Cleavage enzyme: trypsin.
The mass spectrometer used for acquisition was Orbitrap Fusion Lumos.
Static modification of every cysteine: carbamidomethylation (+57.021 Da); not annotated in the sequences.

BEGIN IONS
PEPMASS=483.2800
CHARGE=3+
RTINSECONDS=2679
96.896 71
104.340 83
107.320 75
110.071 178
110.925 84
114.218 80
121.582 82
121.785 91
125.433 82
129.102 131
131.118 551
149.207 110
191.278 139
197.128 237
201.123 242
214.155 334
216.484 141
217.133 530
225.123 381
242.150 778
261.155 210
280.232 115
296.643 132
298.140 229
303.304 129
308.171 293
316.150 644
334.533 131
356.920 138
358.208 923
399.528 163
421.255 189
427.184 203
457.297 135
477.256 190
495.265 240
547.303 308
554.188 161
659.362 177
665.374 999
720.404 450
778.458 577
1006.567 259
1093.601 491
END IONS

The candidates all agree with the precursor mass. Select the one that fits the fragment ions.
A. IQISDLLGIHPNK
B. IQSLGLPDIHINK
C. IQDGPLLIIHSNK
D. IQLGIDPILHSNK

A
The number of matched b and y ions is 9 for A, 3 for B, 2 for C and 4 for D.

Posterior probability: 0.99
Labelled peaks: 665.374: y6 | 358.208: y3 | 242.150: b2 | 316.150: int. ISD | 778.458: y7 | 1093.601: y10 | 225.123: b2-17 | 214.155: a2 | 547.303: y10^2 | 308.171: int. GIH | 1006.567: y9 | 201.123: int. IS | 495.265: y4 | 298.140: int. ISD-18 | 261.155: y2 | 477.256: y4-18 | 421.255: int. LGIH | 110.071: imm. H | 659.362: y12-17^2 | 129.102: y1-18